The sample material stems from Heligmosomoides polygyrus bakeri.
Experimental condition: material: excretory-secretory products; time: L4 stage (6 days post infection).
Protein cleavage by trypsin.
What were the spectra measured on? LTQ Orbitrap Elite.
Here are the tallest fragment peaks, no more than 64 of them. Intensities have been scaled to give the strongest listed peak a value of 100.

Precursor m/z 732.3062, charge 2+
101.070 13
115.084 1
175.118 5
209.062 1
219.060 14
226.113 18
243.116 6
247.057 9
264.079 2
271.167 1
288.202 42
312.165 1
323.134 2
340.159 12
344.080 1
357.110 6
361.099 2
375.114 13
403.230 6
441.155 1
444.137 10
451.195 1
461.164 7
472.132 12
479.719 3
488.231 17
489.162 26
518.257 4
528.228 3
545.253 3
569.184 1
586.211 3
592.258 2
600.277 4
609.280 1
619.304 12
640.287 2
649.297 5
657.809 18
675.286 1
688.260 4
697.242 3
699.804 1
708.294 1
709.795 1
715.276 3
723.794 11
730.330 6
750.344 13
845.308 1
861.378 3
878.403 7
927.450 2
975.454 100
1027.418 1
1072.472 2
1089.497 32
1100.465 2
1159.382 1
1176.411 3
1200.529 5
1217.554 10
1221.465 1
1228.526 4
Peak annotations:
975.454 → y8+
288.202 → y2+
1089.497 → y9+
489.162 → b4+
657.809 → y11++
488.231 → y8++
219.060 → a2+
375.114 → b3+
750.344 → y6+
101.070 → imm. Q
340.159 → internal PQN
619.304 → y5+
472.132 → b4-NH3+
723.794 → precursor-NH3++
1217.554 → y10+
247.057 → b2+
878.403 → y7+
461.164 → a4+
403.230 → y3+
649.297 → y11-NH3++
175.118 → y1+
1200.529 → y10-NH3+
688.260 → internal PQMTDD
518.257 → y4+
600.277 → y10-H2O++
697.242 → b6-NH3+
545.253 → y9++
1176.411 → b10+
586.211 → b5+
861.378 → y7-NH3+
479.719 → y8-NH3++
1072.472 → y9-NH3+
845.308 → b7+
1159.382 → b10-NH3+
609.280 → y10++
569.184 → b5-NH3+
Suggested sequence: C(+45.99)PQNPQMTDDLR (50%); C(+45.99)PQNPQMTDDIR (50%)
Precursor neutral mass: 1462.598 Da